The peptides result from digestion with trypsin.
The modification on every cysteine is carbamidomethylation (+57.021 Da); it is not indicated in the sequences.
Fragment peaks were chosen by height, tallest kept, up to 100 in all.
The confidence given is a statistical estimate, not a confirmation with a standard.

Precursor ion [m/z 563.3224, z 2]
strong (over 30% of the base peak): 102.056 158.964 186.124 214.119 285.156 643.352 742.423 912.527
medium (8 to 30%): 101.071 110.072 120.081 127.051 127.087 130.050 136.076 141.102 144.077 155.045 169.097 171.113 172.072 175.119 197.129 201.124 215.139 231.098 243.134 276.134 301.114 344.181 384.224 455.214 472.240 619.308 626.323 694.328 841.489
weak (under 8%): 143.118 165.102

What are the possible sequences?
NVAVVPISGNR (secure)

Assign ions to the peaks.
{"y1": 175.12, "y6": 643.35, "y7": 742.42, "y8": 841.49, "y9": 912.53, "b2": 214.12, "b3": 285.16, "b4": 384.22, "y6-NH3": 626.32, "a2": 186.12, "internal-VA-CO": 143.12, "internal-GN-CO": 144.08, "internal-VA": 171.11, "internal-GN": 172.07, "internal-VP": 197.13, "internal-IS": 201.12}

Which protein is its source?
Prolactin-inducible protein homolog (Pip, O70417), residues 126 to 136.

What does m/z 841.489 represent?
The ion y8 gives the peak at m/z 841.489; it corresponds to the last 8 residues (VVPISGNR), charge 1+.

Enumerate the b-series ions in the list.
b2, b3 and b4.